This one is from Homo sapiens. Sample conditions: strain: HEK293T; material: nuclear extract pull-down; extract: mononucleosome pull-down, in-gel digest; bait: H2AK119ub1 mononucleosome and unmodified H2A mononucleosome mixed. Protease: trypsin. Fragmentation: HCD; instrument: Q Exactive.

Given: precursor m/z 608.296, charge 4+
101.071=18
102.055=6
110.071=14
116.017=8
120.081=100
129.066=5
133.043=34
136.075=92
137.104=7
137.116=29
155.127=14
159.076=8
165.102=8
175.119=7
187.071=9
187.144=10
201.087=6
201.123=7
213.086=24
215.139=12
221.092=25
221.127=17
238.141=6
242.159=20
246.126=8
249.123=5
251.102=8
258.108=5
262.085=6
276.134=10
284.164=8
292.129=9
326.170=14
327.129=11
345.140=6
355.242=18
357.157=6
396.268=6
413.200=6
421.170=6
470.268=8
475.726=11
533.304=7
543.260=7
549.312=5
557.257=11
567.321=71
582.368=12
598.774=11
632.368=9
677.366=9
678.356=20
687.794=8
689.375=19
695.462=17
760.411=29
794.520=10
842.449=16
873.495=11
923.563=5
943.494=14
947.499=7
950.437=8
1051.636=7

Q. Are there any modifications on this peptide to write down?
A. Yes, a heavy SILAC label on K2, carbamidomethylation on C11 and a heavy SILAC label on K20.

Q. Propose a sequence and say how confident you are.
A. IK[Label:13C(6)15N(2)]HFDGEDYTC[Carbamidomethyl]ITFQPDLSK[Label:13C(6)15N(2)]
Conf.: 99%

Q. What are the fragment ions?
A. 155.127 (y1 +K[Label:13C(6)15N(2)]), 242.159 (y2 +S), 355.242 (y3 +L), 470.268 (y4 +D), 567.321 (y5 +P), 284.164 (y5²⁺), 842.449 (y7 +FQ), 943.494 (y8 +T), 950.437 (b8), 475.726 (b8²⁺), 557.257 (b9²⁺ +Y), 687.794 (b11²⁺ +TC[Carbamidomethyl]), 137.116 (y1-H2O), 549.312 (y5-H2O), 677.366 (y6-H2O), 678.356 (y6-NH3), 598.774 (b10-H2O²⁺), 159.076 (internal GE-CO), 187.071 (internal GE), 187.144 (internal IT-CO), 201.123 (internal LS), 213.086 (internal PD), 215.139 (internal IT), 221.127 (internal TF-CO), 249.123 (internal TF), 262.085 (internal TC[Carbamidomethyl]), 276.134 (internal FQ), 326.170 (internal PDL), 413.200 (internal PDLS), 101.071 (immonium Q), 102.055 (immonium E), 110.071 (immonium H), 120.081 (immonium F), 133.043 (immonium C(cam)), 136.075 (immonium Y)

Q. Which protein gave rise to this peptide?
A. DNA topoisomerase 2-beta (TOP2B, Q02880), residues 227 to 246.